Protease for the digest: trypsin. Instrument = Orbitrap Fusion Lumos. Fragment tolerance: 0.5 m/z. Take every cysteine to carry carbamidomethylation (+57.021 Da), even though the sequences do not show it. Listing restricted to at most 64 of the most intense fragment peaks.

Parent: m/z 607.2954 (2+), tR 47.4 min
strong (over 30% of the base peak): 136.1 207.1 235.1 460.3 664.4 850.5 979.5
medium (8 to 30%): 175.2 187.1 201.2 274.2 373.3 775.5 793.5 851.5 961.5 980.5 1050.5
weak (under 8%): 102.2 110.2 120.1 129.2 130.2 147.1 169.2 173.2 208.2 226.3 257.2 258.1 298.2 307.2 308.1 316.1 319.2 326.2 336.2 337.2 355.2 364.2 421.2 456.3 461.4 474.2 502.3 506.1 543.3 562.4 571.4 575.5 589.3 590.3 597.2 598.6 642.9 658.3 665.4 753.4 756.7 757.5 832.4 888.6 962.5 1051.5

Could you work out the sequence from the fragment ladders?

Precursor m/z 607.2954 at 2+ works out to 1212.576 Da neutral mass.

y-ion series, C-terminus onward, starting at 19.018 (water plus a proton):
y1 175.2: +156.2 = R
y2 274.2: +99.0 = V
y3 373.3: +99.1 = V
y4 460.3: +87.0 = S
y6 664.4: +204.1 = a gap (could be F + G, or G + M(+15.99), in either order)
y7 793.5: +129.1 = E
y8 850.5: +57.0 = G
y9 979.5: +129.0 = E
y10 1050.5: +71.0 = A
From: last y ion; to: whole peptide (MH+); difference: 163.1 = Y

The b-ion series, read from the N-terminus, with a start of 1.007 (one proton):
b2 235.1: +234.1 = a gap (could be A + Y, or F + S, or H + P, or M(+15.99) + S, in either order)
b3 364.2: +129.1 = E
b4 421.2: +57.0 = G

Sequence with mass gaps: YAEGE[204.1]SVVR.

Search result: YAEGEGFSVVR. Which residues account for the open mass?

Gap 204.1 -> GF (204.090)
Calculated mass 1212.578 Da; observed 1212.576 Da.

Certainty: 99%
Assignments: 207.1 (a2); 979.5 (y9); 850.5 (y8); 664.4 (y6); 235.1 (b2); 460.3 (y4); 1050.5 (y10); 175.2 (y1); 793.5 (y7); 961.5 (y9-H2O); 274.2 (y2); 775.5 (y7-H2O); 980.5 (y9 iso1); 851.5 (y8 iso1); 373.3 (y3); 355.2 (y3-H2O); 364.2 (b3); 665.4 (y6 iso1); 120.1 (Imm-F); 1051.5 (y10 iso1); 257.2 (y2-NH3); 421.2 (b4); 461.4 (y4 iso1); 832.4 (y8-H2O); 336.2 (a3)